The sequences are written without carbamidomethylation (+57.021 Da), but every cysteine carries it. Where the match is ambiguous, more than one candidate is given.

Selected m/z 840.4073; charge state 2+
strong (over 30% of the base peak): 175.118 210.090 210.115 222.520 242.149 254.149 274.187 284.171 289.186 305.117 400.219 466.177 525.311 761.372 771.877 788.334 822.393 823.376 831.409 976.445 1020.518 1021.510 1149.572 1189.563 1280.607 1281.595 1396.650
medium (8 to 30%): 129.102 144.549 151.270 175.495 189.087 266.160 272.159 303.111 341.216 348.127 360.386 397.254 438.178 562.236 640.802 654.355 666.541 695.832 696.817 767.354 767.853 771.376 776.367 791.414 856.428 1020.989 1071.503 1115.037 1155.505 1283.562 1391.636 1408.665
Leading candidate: ASLQMETQHEGALHK
Estimated probability: 90%
Molecular formula: C70H114N22O24S
Backbone bonds with an ion: 11 of 14
Residues whose order the peaks leave open: A1-S2, T7-Q8, G11-A12
Identified fragments:
284.171  y(2)
397.254  y(3)
525.311  y(5)
654.355  y(6)
791.414  y(7)
1020.518  y(9)
1149.572  y(10)
1280.607  y(11)
640.802  y(11)++
1408.665  y(12)
761.372  y(13)++
272.159  b(3)
400.219  b(4)
1155.505  b(10)
1283.562  b(12)
1396.650  b(13)
767.354  b(14)++
129.102  y(1)-H2O
266.160  y(2)-H2O
1391.636  y(12)-NH3
695.832  y(12)-H2O++
254.149  b(3)-H2O
831.409  precursor-H2O++
242.149  int. GAL
767.853  b(14)++ 13C

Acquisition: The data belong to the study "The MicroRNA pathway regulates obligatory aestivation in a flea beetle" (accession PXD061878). Species of origin: Psylliodes chrysocephalus. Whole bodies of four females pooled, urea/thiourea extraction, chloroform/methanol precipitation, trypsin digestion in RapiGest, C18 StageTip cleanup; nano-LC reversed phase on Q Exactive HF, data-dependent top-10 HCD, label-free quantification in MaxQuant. Digestion: trypsin. Tandem mass spectra were obtained by HCD.